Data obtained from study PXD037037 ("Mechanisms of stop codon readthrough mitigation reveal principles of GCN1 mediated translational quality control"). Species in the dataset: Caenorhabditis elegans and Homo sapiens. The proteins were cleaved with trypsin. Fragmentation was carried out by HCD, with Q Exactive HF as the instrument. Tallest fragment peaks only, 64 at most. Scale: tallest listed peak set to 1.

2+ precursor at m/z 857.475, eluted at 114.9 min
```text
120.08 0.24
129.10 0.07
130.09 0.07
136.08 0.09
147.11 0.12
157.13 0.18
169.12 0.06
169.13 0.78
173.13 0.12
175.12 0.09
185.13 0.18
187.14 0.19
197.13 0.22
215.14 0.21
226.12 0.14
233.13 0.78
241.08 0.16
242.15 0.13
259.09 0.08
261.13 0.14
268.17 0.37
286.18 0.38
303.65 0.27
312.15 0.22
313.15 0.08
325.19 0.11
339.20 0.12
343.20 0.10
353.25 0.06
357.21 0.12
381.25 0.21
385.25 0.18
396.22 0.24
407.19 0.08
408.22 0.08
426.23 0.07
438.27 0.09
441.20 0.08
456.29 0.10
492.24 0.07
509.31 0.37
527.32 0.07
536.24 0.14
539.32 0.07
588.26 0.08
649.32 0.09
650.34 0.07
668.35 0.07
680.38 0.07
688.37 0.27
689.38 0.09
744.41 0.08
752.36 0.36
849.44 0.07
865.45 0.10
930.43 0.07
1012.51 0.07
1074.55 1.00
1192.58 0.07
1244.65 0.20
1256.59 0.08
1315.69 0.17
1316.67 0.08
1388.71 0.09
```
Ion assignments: no ion series assigned
Match: unknown